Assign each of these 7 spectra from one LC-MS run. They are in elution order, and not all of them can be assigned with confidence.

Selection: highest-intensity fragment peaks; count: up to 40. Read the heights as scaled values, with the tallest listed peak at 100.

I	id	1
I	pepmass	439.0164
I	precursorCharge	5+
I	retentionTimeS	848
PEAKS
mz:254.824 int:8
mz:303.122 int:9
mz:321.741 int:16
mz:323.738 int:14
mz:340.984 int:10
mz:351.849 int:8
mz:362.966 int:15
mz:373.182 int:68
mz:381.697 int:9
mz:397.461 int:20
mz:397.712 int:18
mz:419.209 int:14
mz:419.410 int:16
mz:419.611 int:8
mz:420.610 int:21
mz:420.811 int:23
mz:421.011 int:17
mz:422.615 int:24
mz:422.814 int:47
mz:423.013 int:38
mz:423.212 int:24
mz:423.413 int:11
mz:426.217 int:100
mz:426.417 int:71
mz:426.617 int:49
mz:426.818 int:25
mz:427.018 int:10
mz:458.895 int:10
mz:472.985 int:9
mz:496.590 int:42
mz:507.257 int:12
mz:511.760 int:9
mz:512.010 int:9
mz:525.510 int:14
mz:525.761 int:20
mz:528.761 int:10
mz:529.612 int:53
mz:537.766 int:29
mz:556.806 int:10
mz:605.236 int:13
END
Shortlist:
1. GLMTAVGQMLDEKMSLCHAR [tentative]
What each peak is:
y9-H2O^2	528.76
y9^2	537.77

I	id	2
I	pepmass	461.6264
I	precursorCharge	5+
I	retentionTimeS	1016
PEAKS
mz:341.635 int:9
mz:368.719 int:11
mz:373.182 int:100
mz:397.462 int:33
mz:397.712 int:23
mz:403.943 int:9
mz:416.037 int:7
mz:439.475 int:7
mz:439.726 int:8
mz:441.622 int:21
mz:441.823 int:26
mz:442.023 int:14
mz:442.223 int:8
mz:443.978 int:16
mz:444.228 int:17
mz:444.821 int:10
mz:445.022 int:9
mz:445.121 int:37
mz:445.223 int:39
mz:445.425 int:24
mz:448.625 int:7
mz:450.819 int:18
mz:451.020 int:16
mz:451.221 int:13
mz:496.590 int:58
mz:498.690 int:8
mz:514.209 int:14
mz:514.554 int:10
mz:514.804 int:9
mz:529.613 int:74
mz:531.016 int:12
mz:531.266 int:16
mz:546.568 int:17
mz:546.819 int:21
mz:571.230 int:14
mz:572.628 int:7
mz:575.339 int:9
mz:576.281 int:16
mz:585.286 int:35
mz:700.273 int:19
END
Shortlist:
1. EMRDGEVIKESKQEHKDVM(+15.99) [tentative]
2. EMRDGEVIKESKQEH(+15.99)KDVM [speculative]
Too few site-determining ions to place the modification firmly.
What each peak is (top candidate):
y9^3	373.18
y12^3	496.59
b4-H2O	514.21
y13^3	529.61
b5-H2O	571.23
y14^3	572.63
b10-H2O^2	585.29
b6-H2O	700.27

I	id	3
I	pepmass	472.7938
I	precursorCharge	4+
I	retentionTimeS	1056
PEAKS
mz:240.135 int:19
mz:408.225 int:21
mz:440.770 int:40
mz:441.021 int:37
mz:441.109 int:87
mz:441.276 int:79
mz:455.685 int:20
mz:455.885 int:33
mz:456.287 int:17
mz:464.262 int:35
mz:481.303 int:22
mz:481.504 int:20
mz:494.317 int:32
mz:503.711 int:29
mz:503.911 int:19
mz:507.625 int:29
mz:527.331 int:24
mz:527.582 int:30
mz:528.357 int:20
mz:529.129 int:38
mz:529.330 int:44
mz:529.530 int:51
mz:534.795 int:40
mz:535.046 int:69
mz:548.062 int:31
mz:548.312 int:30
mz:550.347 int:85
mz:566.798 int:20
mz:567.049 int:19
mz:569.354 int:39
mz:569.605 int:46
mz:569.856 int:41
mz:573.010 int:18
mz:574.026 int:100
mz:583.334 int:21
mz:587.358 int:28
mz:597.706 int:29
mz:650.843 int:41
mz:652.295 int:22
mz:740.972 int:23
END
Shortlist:
1. PAAPAPAEKTPVKKKARK [good]
Share of listed intensity explained: 23%
What each peak is:
b3	240.14
b5	408.23
y13^3	494.32
y9^2	528.36
y15^3	550.35
y16^3	574.03
y17^3	597.71
y13^2	740.97

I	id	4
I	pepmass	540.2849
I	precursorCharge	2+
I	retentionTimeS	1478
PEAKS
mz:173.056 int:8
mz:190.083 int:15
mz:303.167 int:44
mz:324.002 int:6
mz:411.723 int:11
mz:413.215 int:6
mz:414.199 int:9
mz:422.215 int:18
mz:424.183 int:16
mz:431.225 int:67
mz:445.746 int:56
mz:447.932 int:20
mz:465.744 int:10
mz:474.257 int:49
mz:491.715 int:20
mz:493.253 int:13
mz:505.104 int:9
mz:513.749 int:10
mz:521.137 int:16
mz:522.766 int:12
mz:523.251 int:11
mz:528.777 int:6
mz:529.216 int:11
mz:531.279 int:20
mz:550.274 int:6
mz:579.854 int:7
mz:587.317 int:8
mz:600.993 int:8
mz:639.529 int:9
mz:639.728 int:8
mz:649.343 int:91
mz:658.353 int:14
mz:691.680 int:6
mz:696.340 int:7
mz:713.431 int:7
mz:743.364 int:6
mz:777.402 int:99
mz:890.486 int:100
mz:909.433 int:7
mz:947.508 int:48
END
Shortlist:
1. HVGQAGVQIGN [firm]
Share of listed intensity explained: 76%
What each peak is:
y2-NH3	173.06
y2	190.08
y3	303.17
y4-H2O	413.22
y4-NH3	414.20
b4	422.22
y4	431.23
b9^2	445.75
b10-NH3^2	465.74
b10^2	474.26
b5	493.25
prec-H2O^2	531.28
b6	550.27
y6	587.32
b7	649.34
y7	658.35
b8	777.40
b9	890.49
b10	947.51

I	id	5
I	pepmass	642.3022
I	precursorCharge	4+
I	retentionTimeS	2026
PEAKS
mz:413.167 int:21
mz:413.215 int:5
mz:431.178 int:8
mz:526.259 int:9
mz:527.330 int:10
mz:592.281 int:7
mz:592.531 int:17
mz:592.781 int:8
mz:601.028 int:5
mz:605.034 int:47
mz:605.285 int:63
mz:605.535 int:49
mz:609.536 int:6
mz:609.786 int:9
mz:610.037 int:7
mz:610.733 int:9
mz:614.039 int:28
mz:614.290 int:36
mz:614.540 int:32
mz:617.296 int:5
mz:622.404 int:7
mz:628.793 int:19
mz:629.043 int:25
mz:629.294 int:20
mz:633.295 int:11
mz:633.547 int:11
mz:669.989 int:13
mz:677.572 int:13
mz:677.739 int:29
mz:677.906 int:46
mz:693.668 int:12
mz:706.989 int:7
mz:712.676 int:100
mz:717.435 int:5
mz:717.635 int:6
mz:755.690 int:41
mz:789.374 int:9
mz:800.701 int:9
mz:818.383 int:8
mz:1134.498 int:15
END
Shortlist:
1. (+42.01)-ASTEGANNM(+15.99)PKQVEVRMHDSHLG [fair]
2. (+42.01)-ASTEGANNMPKQVEVRM(+15.99)HDSHLG [speculative]
Too few site-determining ions to place the modification firmly.
What each peak is (top candidate):
b4-H2O	413.17
y4	413.22
b4	431.18
y9^2	526.26
y21^4	592.28
y21^4 M+1	592.53
y21^4 M+2	592.78
y22^4	614.04
y22^4 M+1	614.29
y22^4 M+2	614.54
y17^3	669.99
y18^3	693.67
y19^3	712.68
y20^3	755.69
y21^3	789.37
y22^3	818.38

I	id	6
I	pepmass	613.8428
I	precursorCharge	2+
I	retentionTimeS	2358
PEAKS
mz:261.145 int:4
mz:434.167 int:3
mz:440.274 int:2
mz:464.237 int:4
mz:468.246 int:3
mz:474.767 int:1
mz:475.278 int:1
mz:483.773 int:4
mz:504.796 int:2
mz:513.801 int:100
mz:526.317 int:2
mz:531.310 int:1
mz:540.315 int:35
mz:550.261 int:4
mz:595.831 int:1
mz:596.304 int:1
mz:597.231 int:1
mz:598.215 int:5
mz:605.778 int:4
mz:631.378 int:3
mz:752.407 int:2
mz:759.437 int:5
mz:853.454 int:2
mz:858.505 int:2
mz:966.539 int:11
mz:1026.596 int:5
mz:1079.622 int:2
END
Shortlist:
1. AEPAVQRTLLE [good]
Share of listed intensity explained: 88%
What each peak is:
y2	261.15
b5	468.25
b9-H2O^2	474.77
y4	475.28
b9^2	483.77
y9-H2O^2	504.80
y9^2	513.80
b10-H2O^2	531.31
b10^2	540.32
b6	596.30
y5	631.38
b7	752.41
y6	759.44
b8	853.45
y7	858.51
b9	966.54
y9	1026.60
b10	1079.62

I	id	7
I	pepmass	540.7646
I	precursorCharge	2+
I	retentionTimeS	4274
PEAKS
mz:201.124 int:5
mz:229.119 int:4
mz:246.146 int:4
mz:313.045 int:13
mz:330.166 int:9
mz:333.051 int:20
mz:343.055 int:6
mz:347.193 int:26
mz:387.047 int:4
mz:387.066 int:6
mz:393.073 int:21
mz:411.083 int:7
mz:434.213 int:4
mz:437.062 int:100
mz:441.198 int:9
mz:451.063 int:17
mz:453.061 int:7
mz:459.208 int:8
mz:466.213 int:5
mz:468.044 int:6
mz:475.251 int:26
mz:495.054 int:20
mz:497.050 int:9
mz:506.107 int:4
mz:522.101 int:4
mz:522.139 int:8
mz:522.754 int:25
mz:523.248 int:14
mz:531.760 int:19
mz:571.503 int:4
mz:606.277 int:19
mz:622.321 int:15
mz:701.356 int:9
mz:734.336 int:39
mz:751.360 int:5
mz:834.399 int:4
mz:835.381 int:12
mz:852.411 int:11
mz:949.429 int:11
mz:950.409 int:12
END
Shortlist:
1. DLTEFQTNL [firm]
Share of listed intensity explained: 41%
What each peak is:
a2	201.12
b2	229.12
y2	246.15
b3	330.17
y3	347.19
b4-H2O	441.20
b4	459.21
y4	475.25
prec-H2O^2	531.76
b5	606.28
y5	622.32
b6	734.34
y6	751.36
y7-H2O	834.40
b7	835.38
y7	852.41
b8	949.43

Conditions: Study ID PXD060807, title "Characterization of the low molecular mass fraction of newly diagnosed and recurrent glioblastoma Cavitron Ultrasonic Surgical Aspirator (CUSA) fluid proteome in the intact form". The sample material stems from Homo sapiens. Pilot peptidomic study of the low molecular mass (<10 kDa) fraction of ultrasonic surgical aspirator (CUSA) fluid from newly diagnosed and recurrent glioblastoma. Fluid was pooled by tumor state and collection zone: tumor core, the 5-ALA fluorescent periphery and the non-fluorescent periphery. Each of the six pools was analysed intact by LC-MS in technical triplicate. Measurement was carried out with no protease digestion. The experiment used LTQ Orbitrap Elite as its mass spectrometer.